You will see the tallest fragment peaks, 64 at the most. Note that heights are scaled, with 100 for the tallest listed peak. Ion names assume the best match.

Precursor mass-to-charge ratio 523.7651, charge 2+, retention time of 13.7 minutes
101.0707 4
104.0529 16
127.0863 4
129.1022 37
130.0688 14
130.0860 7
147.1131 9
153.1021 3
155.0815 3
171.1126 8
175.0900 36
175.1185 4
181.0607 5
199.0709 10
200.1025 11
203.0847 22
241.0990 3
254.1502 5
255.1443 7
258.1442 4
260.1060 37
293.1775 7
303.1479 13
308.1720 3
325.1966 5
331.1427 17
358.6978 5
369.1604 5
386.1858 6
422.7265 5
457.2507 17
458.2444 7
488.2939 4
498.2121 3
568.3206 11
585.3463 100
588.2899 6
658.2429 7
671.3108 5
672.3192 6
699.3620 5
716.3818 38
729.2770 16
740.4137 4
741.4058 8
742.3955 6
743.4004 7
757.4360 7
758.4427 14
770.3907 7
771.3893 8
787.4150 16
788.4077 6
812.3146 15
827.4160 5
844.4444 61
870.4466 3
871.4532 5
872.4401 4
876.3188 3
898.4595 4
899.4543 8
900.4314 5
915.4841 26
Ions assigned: y1 = 147.1131, y5 = 488.2939, y6 = 585.3463, y6++ = 293.1775, y7 = 716.3818, y7++ = 358.6978, y9 = 844.4444, y9++ = 422.7265, y10 = 915.4841, y10++ = 458.2444, b2 = 203.0847, b3 = 260.1060, b4 = 331.1427, y1-H2O = 129.1022, y1-NH3 = 130.0860, y6-NH3 = 568.3206, y7-NH3 = 699.3620, y8-NH3 = 770.3907, y9-NH3 = 827.4160, y10-NH3 = 898.4595, a2 = 175.0900, a4 = 303.1479, internal AGA = 200.1025, internal PAR = 325.1966, Imm-M = 104.0529
Best candidate: MAGAMPARGGK (prob. 0.99)
Molecular formula: C42H75N15O12S2
Monoisotopic mass: 1045.5161 Da
Precursor mass error: -0.4 ppm
Explained intensity: 65%
Order not fixed by the main ion series: A7-G10

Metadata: Sample conditions: run type: standard. Fragmentation type: HCD. Origin: chemical peptide synthesis.